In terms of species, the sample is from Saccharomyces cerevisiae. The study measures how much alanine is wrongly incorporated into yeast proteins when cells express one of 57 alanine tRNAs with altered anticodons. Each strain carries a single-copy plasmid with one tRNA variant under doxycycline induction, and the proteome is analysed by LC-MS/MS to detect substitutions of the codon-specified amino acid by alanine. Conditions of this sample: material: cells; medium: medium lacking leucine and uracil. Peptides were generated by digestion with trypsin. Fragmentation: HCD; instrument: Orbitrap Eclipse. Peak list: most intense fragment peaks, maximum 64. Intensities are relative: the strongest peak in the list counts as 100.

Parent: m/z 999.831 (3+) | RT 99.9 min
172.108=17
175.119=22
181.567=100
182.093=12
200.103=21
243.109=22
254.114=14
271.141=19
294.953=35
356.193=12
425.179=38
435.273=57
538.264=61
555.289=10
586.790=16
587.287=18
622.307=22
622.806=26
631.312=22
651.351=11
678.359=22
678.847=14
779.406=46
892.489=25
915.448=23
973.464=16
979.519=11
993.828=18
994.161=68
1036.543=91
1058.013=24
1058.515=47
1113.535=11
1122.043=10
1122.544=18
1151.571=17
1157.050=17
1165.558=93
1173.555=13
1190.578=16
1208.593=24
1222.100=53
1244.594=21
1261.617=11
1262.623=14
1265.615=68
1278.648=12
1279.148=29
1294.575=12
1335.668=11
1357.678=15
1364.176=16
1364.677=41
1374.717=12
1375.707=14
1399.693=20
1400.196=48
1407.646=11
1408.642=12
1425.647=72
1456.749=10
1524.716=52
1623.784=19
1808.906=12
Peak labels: {"y1": 175.119, "y3": 435.273, "y6": 678.359, "y7": 779.406, "y8": 892.489, "y9": 979.519, "y10": 1036.543, "y11": 1151.571, "y12": 1208.593, "y13": 1265.615, "y14": 1425.647, "y15": 1524.716, "y16": 1623.784, "y21^2": 1058.013, "y22^2": 1122.043, "y23^2": 1165.558, "y24^2": 1222.100, "y25^2": 1278.648, "y26^2": 1335.668, "y27^2": 1364.176, "y28^2": 1399.693, "b2": 200.103, "b3": 271.141, "b6": 555.289, "b12": 1190.578, "b13": 1261.617, "y14-H2O": 1407.646, "y22-NH3^2": 1113.535, "y23-NH3^2": 1157.050, "b2-H2O": 182.093, "b3-NH3": 254.114, "b5-NH3": 425.179, "b6-NH3": 538.264, "b7-NH3": 651.351, "b12-NH3": 1173.555, "b13-NH3": 1244.594, "b14-NH3": 1357.678, "b15-NH3": 1456.749, "a2": 172.108, "p-H2O^3": 993.828, "p-NH3^3": 994.161, "internal AGN": 243.109, "internal AGNL": 356.193, "y21^2 isotope": 1058.515, "y22^2 isotope": 1122.544, "b13 isotope": 1262.623, "y25^2 isotope": 1279.148, "y27^2 isotope": 1364.677, "y28^2 isotope": 1400.196, "y14-H2O isotope": 1408.642}
Sequence: QAAGNLISQGIDALVVC(+57.02)GGDGSLTGADLFR, carrying a sodium ion in place of a proton (+21.982 Da) at an undetermined site (0.90)
Protein's organism: Saccharomyces cerevisiae